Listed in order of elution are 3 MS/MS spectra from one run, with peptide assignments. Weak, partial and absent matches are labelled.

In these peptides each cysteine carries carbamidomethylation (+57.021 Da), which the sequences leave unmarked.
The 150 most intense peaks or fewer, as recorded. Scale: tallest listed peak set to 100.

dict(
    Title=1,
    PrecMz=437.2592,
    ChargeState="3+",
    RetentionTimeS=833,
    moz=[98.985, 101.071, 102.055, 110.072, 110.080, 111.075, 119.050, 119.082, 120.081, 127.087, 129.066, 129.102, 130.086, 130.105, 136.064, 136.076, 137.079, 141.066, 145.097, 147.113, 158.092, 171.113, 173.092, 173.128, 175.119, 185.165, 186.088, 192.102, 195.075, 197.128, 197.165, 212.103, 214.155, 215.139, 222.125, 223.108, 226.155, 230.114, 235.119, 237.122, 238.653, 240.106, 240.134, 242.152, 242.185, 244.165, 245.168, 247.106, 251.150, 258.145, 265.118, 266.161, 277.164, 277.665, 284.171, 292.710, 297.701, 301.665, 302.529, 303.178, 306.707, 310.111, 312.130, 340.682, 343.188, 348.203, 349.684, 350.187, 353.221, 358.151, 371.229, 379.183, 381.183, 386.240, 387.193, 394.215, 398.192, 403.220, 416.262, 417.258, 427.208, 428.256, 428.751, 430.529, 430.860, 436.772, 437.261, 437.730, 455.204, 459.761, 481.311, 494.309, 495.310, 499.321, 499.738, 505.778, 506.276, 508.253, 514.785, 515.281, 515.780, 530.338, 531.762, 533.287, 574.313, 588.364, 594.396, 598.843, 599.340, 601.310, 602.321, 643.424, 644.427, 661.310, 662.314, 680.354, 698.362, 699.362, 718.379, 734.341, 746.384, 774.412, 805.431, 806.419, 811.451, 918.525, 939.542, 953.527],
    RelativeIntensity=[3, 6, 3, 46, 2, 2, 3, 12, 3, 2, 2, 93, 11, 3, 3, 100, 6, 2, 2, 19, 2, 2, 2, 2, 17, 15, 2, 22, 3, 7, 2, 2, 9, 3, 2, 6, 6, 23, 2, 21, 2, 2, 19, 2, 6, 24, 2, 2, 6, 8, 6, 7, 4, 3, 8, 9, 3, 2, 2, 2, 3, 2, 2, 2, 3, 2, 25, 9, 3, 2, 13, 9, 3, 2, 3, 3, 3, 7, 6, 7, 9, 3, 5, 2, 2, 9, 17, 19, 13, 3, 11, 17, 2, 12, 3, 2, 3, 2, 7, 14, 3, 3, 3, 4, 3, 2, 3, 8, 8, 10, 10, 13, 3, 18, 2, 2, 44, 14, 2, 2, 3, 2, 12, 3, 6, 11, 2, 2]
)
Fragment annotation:
147.113: y1
244.165: y2
601.310: y5
698.362: y6
349.684: y6^2
811.451: y7
939.542: y8
598.843: y10^2
242.185: b2
371.229: b3
499.321: b4
306.707: b5^2
129.102: y1-H2O
130.086: y1-NH3
226.155: y2-H2O
353.221: b3-H2O
481.311: b4-H2O
594.396: b5-H2O
297.701: b5-H2O^2
437.261: p^3
358.151: int. GYH
386.240: int. KEK
455.204: int. PGYH
102.055: immonium E
110.072: immonium H
136.076: immonium Y
111.075: immonium H+i
130.105: y1-H2O+i
137.079: immonium Y+i
245.168: y2+i
350.187: y6^2+i
599.340: y10^2+i
699.362: y6+i
Best candidate: IKEKLPGYHPK, probability 98%
Theoretical neutral mass: 1308.7554 Da
Bond coverage: 8 of 10
Order not fixed by the main ion series: G7-H9

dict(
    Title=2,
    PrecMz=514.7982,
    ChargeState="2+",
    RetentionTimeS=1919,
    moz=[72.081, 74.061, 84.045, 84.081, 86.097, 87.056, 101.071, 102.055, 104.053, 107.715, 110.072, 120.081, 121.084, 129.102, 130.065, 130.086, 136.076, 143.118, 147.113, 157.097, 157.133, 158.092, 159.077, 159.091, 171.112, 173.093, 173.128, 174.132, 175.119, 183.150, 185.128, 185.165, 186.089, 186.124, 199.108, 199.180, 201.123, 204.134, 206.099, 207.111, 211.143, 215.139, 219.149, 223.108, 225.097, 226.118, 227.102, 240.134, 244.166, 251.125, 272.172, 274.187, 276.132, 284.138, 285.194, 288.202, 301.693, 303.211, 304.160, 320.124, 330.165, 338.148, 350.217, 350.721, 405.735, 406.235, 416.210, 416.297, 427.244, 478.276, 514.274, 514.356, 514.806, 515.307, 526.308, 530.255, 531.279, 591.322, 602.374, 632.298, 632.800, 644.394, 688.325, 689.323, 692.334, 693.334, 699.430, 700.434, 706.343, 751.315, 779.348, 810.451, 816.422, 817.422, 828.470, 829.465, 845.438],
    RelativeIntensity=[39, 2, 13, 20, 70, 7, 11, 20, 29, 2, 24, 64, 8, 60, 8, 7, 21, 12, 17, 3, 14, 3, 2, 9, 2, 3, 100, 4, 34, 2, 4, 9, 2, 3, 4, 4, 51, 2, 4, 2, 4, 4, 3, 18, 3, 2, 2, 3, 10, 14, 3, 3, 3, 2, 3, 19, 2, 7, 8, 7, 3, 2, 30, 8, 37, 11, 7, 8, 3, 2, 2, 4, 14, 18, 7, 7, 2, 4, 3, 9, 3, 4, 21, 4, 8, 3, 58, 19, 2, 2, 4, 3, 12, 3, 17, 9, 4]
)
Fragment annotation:
175.119: y1
303.211: y2
416.297: y3
602.374: y4
301.693: y4^2
699.430: y5
350.217: y5^2
828.470: y6
201.123: b2
330.165: b3
158.092: y1-NH3
810.451: y6-H2O
405.735: y6-H2O^2
173.128: a2
199.108: int. EP-CO
227.102: int. EP
284.138: int. PW
84.045: immonium E-H2O
84.081: immonium K-NH3
86.097: immonium L/I
102.055: immonium E
159.091: immonium W
174.132: a2+i
350.721: y5^2+i
406.235: y6-H2O^2+i
700.434: y5+i
Best candidate: SIEPWLKR, probability 85%
Theoretical neutral mass: 1027.5815 Da
Bond coverage: 6 of 7
Order not fixed by the main ion series: S1-I2

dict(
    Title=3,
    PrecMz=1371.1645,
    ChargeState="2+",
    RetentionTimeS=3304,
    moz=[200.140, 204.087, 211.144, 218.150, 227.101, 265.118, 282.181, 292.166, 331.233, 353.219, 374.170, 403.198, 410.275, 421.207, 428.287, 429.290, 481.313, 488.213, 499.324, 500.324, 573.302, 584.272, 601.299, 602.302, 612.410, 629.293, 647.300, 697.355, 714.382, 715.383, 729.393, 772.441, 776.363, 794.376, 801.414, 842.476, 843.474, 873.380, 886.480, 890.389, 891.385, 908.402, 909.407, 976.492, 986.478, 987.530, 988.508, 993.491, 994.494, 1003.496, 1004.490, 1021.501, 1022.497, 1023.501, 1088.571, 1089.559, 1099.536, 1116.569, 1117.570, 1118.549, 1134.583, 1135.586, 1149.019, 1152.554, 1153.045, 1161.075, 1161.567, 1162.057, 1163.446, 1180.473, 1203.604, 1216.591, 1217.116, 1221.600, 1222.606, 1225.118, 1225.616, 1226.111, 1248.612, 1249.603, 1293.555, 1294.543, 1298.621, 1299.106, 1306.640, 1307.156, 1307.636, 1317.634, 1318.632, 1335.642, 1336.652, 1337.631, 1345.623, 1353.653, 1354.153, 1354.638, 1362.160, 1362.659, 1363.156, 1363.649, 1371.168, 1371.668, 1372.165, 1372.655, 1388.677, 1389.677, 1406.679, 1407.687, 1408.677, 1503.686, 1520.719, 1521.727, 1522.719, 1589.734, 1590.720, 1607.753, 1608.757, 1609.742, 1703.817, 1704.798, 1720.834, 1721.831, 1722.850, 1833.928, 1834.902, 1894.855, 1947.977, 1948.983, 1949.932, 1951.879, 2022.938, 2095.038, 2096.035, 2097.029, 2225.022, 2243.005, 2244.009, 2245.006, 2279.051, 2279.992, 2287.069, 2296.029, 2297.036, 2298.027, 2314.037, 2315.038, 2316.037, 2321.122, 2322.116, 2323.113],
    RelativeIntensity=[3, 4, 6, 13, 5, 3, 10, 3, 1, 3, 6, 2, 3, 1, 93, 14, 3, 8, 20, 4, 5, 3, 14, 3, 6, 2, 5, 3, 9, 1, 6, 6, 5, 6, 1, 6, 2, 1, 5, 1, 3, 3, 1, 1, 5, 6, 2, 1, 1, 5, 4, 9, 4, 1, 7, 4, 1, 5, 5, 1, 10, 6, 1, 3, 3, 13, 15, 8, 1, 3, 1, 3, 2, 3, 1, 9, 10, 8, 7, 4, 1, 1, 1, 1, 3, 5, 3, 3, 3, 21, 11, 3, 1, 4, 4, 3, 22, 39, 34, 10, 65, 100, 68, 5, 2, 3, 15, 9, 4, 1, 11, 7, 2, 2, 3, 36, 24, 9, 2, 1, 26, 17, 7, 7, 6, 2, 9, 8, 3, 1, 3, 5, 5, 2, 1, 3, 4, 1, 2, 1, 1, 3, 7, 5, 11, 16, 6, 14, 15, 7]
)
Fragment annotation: none made
Best candidate: unassigned

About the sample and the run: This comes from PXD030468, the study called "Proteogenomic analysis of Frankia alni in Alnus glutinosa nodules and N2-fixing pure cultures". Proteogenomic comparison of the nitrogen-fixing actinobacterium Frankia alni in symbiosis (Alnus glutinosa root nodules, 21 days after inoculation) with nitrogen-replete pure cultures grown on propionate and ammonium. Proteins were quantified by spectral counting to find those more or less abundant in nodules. Experimental condition: organism: Frankia alni; strain: ACN14a. Protease used: trypsin. The instrument in this experiment was Q Exactive HF.